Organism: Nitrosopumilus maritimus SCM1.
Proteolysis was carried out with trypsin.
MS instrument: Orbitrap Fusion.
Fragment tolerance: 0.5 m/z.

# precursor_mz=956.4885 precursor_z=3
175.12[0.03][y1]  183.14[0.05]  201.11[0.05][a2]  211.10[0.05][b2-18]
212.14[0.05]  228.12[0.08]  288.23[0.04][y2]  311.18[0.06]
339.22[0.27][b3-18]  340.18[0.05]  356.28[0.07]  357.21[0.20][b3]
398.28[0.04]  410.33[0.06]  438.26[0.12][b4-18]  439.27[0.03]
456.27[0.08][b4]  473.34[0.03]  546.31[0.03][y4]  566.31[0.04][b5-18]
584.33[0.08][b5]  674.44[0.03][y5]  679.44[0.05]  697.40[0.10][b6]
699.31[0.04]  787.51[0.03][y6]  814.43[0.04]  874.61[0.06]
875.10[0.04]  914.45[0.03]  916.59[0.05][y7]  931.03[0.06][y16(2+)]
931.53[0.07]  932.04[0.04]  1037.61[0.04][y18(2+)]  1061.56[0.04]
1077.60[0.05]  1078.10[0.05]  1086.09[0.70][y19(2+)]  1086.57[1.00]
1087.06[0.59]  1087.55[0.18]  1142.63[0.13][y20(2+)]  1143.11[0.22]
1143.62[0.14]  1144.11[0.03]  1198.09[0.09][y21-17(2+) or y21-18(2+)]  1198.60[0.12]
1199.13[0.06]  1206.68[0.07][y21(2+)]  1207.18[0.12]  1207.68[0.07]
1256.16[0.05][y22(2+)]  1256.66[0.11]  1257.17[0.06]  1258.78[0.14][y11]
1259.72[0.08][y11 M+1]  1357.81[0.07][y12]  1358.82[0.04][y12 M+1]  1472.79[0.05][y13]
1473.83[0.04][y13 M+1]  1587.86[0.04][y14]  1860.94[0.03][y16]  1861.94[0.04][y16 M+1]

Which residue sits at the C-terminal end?
Residue: arginine (R).

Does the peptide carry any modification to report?
No modification to report.

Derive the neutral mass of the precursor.
2866.444 Da; that is (m/z − 1.00728) times 3.

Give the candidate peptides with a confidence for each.
1) EVQVQIPNVSWDDVGGLDELKEELR (confidence 0.99)

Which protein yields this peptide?
AAA family ATPase, CDC48 subfamily (Nmar_0011, A9A502), residues 439 to 463.

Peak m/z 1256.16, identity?
The identity of the m/z 1256.16 peak is y22(2+): the last 22 residues (VQIPNVSWDDVGGLDELKEELR), charge 2+.

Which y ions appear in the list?
y1, y2, y4, y5, y6, y7, y11, y12, y13, y14, y16, y18, y19, y20, y21 and y22.